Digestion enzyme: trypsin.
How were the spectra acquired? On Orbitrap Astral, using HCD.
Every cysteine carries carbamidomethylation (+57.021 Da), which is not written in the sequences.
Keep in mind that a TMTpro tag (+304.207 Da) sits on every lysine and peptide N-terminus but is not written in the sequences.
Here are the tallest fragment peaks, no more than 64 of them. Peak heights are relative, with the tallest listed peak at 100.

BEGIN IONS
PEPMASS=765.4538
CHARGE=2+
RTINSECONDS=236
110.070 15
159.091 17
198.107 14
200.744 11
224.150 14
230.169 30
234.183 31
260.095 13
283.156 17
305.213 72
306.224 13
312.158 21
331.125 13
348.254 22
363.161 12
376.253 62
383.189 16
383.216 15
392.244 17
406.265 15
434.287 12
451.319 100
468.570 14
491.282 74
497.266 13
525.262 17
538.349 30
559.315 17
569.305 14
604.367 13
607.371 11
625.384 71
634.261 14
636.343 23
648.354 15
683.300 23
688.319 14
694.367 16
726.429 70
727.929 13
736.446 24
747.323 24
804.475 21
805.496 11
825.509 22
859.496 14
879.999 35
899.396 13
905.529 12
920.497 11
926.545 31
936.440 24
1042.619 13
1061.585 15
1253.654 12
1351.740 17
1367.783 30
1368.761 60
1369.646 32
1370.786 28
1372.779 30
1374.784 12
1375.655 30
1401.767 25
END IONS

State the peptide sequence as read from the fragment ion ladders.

The neutral mass is 1528.893 Da for the 2+ precursor at m/z 765.4538.

y-ion series, C-terminus onward, starting at 19.018 (water plus a proton):
y1 451.319: +432.301 = K(+304.21)
y2 538.349: +87.030 = S
y3 625.384: +87.035 = S
y4 726.429: +101.045 = T
y5 825.509: +99.080 = V
y6 926.545: +101.036 = T
Difference between MH+ and the last y ion: 603.36 = a gap (could be L/I + W, after taking off the terminal +304.21, in either order)

b ions read from the N-terminal end; the starting point is a proton (1.007):
b1 376.253: +375.246 = A with the terminal +304.21
b2 491.282: +115.029 = D
b3 604.367: +113.085 = L/I
b5 804.475: +200.108 = a gap (could be L/I + S, or T + V, in either order)
b6 905.529: +101.054 = T
Taking water and the last b ion from MH+ leaves 606.36 = an unread stretch

Matched peptide: ADITVTSSK. Calculated mass: 1528.896 Da. These steps cannot tell L from I.

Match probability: 99%
Fragment annotation: 451.319 = y1; 491.282 = b2; 305.213 = cleaved tag; 625.384 = y3; 726.429 = y4; 376.253 = b1; 926.545 = y6; 538.349 = y2; 825.509 = y5; 348.254 = a1; 804.475 = b5; 1061.585 = b8-18; 604.367 = b3; 434.287 = y1-17; 905.529 = b6; 607.371 = y3-18